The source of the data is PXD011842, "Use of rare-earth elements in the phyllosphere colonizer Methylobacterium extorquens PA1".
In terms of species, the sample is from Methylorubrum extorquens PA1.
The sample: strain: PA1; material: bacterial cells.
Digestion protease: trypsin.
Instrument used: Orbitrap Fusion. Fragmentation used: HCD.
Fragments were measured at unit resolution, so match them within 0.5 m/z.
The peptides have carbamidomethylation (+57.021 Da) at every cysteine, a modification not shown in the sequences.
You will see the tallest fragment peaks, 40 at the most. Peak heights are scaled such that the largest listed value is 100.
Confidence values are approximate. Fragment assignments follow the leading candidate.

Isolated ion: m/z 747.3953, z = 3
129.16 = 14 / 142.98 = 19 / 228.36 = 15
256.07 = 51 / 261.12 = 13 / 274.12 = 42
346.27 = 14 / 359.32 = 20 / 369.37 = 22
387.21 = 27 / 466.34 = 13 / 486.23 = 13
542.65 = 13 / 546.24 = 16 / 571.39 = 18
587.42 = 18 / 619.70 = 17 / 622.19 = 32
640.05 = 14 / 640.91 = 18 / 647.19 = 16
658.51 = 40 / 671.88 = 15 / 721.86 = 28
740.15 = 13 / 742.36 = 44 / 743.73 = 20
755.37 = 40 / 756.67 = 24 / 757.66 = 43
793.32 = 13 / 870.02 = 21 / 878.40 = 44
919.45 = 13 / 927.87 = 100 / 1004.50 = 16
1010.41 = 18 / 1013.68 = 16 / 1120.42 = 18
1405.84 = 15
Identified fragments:
m/z 587.42: y5
m/z 658.51: y6 +A
m/z 757.66: y7 +V
m/z 743.73: y13^2+
m/z 878.40: y15^2+ +LR
m/z 927.87: y16^2+ +V
m/z 274.12: b3 +DTG
m/z 387.21: b4 +I
m/z 486.23: b5 +V
m/z 755.37: b7 +LR
m/z 742.36: b13^2+
m/z 256.07: b3-H2O
m/z 359.32: a4
m/z 571.39: a6
m/z 369.37: b7-H2O^2+ or b4-H2O
Top hit: DTGIVLRPEDCNLVADAIIR (good, 90%)
Bond coverage: 7 of 19